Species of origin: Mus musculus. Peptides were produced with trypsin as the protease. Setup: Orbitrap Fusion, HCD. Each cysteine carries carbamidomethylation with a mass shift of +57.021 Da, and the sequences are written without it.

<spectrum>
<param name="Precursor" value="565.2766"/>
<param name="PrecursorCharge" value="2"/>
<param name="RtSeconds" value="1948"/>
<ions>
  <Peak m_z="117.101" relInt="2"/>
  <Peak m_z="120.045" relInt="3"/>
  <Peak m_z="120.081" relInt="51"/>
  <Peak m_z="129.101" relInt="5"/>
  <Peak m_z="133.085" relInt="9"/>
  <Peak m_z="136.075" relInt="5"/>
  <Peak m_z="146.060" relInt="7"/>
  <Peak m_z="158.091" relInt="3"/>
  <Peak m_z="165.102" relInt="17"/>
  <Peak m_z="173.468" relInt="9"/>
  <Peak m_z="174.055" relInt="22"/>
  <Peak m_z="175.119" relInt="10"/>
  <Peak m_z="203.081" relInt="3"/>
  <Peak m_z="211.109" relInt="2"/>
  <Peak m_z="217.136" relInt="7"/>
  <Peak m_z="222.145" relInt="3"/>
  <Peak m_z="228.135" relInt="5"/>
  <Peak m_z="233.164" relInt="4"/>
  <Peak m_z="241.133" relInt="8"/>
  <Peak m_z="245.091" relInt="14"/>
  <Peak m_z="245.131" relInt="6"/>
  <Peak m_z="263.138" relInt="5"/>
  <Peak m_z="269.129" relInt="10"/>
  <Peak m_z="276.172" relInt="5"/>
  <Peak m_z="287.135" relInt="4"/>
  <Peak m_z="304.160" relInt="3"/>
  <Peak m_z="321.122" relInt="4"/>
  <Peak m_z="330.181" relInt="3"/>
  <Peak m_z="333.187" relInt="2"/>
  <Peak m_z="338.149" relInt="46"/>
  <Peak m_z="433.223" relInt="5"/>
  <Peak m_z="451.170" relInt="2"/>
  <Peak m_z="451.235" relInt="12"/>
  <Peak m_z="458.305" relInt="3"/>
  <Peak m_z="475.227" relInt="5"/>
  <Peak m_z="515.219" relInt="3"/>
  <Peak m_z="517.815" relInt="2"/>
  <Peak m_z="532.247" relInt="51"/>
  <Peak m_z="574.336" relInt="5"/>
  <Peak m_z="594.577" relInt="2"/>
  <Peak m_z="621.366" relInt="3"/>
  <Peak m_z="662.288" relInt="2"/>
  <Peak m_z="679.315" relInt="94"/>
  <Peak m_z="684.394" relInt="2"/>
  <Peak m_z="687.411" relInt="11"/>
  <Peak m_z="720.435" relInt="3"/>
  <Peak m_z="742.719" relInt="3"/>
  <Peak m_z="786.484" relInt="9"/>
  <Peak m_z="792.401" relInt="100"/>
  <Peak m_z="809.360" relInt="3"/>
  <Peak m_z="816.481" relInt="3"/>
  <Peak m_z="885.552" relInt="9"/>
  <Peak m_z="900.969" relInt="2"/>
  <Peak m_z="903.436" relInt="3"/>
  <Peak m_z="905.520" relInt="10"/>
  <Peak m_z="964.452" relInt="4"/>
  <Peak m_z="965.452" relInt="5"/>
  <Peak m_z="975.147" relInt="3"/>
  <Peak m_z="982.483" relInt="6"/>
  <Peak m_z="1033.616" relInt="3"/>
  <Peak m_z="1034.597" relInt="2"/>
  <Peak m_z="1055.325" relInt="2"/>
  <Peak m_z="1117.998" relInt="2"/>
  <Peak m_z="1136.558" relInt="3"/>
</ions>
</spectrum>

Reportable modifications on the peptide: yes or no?
Yes (oxidation to kynurenine on W2).

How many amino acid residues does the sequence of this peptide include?
9 residues in total.

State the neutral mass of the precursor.
1128.539 Da. Working: subtract the proton mass 1.00728 from the m/z, then multiply by 2.

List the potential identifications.
#1 FW[Trp->Kynurenin]LFGGNER 90%

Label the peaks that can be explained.
120.08: immonium F | 158.09: y(1)-NH3 | 175.12: y(1) | 287.14: y(2)-NH3 | 304.16: y(2) | 338.15: b(2) | 433.22: b(3)-H2O | 451.24: b(3) | 475.23: y(4) | 515.22: y(5)-NH3 | 532.25: y(5) | 662.29: y(6)-NH3 | 679.32: y(6) | 792.40: y(7) | 809.36: b(7)-NH3 | 964.45: y(8)-H2O | 965.45: y(8)-NH3 | 982.48: y(8)